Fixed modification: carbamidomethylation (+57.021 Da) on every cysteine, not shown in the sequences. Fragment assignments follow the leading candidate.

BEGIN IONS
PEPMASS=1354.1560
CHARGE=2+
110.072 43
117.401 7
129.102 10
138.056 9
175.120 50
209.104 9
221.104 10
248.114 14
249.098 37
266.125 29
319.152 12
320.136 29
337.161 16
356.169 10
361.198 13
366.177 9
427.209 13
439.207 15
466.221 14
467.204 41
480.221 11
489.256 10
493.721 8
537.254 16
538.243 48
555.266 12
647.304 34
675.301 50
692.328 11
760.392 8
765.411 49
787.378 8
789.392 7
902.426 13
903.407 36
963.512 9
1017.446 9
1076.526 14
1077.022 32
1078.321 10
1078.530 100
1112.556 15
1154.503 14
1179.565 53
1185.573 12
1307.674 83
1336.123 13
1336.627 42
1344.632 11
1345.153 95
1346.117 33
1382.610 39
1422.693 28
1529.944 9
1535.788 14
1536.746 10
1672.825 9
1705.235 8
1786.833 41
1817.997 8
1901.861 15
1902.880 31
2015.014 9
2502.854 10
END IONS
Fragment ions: 175.120 = y1 +R; 361.198 = y2 +W; 489.256 = y3 +Q; 765.411 = y5 +YI; 1078.530 = y8 +PSE; 1179.565 = y9 +T; 1307.674 = y10 +K; 1422.693 = y11 +D; 1535.788 = y12 +L; 1672.825 = y13 +H; 1902.880 = y15 +DN(+0.98); 1077.022 = y17 2+ +HI; 1112.556 = y18 2+ +A; 266.125 = b2 +QH; 337.161 = b3 +A; 555.266 = b5 +FA; 692.328 = b6 +H; 248.114 = b2-H2O; 249.098 = b2-NH3; 319.152 = b3-H2O; 320.136 = b3-NH3; 466.221 = b4-H2O; 467.204 = b4-NH3; 537.254 = b5-H2O; 538.243 = b5-NH3; 675.301 = b6-NH3; 902.426 = b8-H2O; 903.407 = b8-NH3; 1017.446 = b9-H2O; 1154.503 = b10-H2O; 1382.610 = b12-H2O; 1345.153 = precursor-H2O 2+; 209.104 = int HA; 356.169 = int HAF; 366.177 = int HID; 427.209 = int HAFA; 110.072 = immonium H
Ranking:
1. QHAFAHIDN(+0.98)HLDKTPSEYIQWR: high, 95%
Chemical formula: C122H175N35O36
Precursor error: +1.3 ppm
Backbone bonds with an ion: 16 of 21
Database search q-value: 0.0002
Protein match: Elongation factor 3 (NCU07922, Q7S9Z6)
Protein positions: 750-771
Order not fixed by the main ion series: Q1-H2, D8-N9, P15-E17, Y18-I19

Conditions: Source organism: Neurospora crassa. The sample: strain: FGSC 2489; genotype: wild type; medium: Vogel's salts, pre-grown on 2% sucrose; treatment: D-xylose; dose: 2 mM; time: 2 minute. Proteolytic enzyme: trypsin. Instrument: Q Exactive.